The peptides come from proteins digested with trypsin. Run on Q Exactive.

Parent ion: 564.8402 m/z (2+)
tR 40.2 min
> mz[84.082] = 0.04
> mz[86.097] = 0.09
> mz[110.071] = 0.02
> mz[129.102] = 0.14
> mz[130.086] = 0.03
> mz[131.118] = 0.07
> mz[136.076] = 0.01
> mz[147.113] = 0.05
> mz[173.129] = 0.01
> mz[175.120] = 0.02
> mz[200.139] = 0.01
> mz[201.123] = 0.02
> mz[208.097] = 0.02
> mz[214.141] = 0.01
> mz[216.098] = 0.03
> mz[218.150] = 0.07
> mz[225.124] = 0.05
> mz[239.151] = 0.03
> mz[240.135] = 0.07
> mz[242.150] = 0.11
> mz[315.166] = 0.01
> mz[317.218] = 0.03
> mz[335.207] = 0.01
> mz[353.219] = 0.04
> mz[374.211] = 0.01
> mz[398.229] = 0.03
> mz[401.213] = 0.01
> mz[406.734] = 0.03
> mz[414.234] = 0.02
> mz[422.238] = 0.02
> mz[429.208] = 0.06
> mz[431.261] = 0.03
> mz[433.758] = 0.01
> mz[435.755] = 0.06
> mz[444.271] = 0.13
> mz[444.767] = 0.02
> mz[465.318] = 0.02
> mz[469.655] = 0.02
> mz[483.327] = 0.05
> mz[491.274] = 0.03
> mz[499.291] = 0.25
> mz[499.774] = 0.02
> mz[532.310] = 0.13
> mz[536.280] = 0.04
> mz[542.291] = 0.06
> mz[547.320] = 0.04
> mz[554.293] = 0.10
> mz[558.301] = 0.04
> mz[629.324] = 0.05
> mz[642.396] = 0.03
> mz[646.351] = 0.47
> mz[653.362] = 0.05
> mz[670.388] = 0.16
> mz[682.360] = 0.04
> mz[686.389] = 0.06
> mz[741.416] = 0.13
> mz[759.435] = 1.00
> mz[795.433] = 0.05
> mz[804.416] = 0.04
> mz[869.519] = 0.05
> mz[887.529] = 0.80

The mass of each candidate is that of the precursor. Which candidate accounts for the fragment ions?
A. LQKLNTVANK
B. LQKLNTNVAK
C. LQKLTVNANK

Answer: B

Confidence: secure, 99%
Peak assignments: 147.113 -> y1, 218.150 -> y2, 317.218 -> y3, 431.261 -> y4, 532.310 -> y5, 646.351 -> y6, 759.435 -> y7, 887.529 -> y8, 444.271 -> y8++, 242.150 -> b2, 483.327 -> b4, 406.734 -> b7++, 129.102 -> y1-H2O, 130.086 -> y1-NH3, 200.139 -> y2-H2O, 201.123 -> y2-NH3, 414.234 -> y4-NH3, 629.324 -> y6-NH3, 315.166 -> y6-NH3++, 869.519 -> y8-H2O, 435.755 -> y8-NH3++, 499.291 -> y9-H2O++, 225.124 -> b2-NH3, 353.219 -> b3-NH3, 465.318 -> b4-H2O, 795.433 -> b7-NH3, 216.098 -> int. NT, 429.208 -> int. NTNV, 84.082 -> Imm-K-NH3, 86.097 -> Imm-L/I